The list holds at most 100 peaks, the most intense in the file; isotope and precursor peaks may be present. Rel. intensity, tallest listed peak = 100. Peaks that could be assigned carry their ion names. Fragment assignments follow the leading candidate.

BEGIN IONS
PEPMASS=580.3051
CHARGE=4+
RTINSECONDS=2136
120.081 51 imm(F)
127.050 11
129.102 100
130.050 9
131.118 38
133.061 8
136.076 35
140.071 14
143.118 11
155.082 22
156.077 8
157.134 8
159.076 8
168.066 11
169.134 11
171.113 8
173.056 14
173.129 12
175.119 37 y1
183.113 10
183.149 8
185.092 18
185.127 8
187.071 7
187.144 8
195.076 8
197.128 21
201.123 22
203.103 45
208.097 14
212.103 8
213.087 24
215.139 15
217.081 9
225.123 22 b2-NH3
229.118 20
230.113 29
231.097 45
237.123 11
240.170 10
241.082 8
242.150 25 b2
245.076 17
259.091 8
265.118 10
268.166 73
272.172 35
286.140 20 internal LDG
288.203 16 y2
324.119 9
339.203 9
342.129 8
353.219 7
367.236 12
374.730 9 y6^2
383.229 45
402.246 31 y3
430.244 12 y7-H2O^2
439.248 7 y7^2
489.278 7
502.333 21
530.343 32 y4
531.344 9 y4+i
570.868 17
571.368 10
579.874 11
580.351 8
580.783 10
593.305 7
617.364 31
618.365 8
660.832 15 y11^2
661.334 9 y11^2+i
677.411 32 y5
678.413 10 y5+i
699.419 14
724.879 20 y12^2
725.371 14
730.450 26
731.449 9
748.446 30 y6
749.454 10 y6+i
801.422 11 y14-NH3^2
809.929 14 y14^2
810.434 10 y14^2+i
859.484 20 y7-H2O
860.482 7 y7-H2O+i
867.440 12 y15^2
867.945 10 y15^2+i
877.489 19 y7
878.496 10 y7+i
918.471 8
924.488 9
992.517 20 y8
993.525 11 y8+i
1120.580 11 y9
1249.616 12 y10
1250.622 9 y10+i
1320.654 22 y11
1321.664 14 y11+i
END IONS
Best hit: LQTELDGLKAEQDEAFKNLR [99%]
PTMs: none
Elemental formula: C100H164N28O35
Precursor mass error: -0.0 ppm
Explained intensity: 35%
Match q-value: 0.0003

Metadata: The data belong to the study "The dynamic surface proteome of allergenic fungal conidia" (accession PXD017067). Recorded for this sample: organism: Alternaria alternata; material: resting conidia. Peptides were produced with trypsin as the protease. The measurements were made on Q Exactive.